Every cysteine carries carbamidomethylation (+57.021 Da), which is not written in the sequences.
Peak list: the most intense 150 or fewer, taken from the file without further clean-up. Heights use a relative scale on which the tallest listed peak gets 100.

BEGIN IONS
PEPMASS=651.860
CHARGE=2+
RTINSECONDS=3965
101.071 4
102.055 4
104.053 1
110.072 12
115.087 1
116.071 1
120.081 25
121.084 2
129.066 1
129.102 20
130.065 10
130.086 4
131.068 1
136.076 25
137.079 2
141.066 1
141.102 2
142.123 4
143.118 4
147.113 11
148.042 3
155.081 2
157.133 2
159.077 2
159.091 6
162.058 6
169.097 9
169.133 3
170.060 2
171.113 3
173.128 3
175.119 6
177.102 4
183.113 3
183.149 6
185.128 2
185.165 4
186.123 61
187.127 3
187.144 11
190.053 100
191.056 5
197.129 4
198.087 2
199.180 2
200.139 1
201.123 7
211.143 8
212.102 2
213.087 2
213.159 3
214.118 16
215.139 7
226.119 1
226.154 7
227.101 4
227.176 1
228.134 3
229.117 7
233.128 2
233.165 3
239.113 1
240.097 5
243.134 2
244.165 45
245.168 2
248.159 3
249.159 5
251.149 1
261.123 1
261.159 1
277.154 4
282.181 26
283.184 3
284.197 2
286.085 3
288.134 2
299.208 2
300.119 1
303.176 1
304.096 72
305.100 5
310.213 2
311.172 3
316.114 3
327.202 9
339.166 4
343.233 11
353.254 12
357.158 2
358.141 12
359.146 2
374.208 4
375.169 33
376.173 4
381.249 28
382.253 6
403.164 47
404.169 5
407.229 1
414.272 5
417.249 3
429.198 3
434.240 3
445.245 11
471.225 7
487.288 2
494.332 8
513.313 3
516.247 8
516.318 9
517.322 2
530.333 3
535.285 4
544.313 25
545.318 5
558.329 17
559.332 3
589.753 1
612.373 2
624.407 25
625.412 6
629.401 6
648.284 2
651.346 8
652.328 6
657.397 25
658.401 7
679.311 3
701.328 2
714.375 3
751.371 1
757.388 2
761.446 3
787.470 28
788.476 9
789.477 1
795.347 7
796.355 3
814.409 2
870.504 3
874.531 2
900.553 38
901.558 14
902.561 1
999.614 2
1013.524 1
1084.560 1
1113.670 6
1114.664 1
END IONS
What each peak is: 147.113 y1 +K; 244.165 y2 +P; 343.233 y3 +V; 414.272 y4 +A; 624.407 y6 +PL; 787.470 y7 +Y; 900.553 y8 +I; 999.614 y9 +V; 1113.670 y10 +N; 190.053 b1 +(ac)-M(ox); 304.096 b2 +N; 403.164 b3 +V; 516.247 b4 +I; 679.311 b5 +Y; 129.102 y1-18; 130.086 y1-17; 226.154 y2-18; 240.097 b2-64; 286.085 b2-18; 339.166 b3-64; 162.058 a1; 375.169 a3; 143.118 int AV-28; 157.133 int LA-28; 169.133 int VP-28; 171.113 int AV; 183.149 int PL-28; 185.128 int LA; 185.165 int VI-28; 186.123 int NV-28; 197.129 int VP; 211.143 int PL; 213.159 int VI; 214.118 int NV; 233.128 int YP-28; 249.159 int IY-28; 261.123 int YP; 277.154 int IY; 282.181 int PLA; 284.197 int LAV; 327.202 int NVI; 374.208 int IYP; 381.249 int PLAV; 445.245 int YPLA; 487.288 int IYPL; 104.053 imm. M; 136.076 imm. Y; 137.079 imm. Y+i; 187.127 int NV-28+i; 191.056 b1+i; 245.168 y2+i; 283.184 int PLA+i; 305.100 b2+i; 376.173 a3+i; 382.253 int PLAV+i; 404.169 b3+i; 625.412 y6+i; 788.476 y7+i; 789.477 y7+2i; 901.558 y8+i; 902.561 y8+2i; 1114.664 y10+i
ID: (ac)-M(ox)NVIYPLAVPK, confident, 99%
Modified residues: acetylation on the N-terminus and oxidation on M1
Elemental formula: C61H99N13O16S
Calculated mass: 1301.7053 Da
Share of listed intensity explained: 66%
Measured neutral mass: 1301.705 Da
Order taken from the database: P6-L7

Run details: Sampled organism(s): Homo sapiens. Experimental condition: material: ejaculated spermatozoa. enzyme=trypsin. Which fragmentation method? HCD.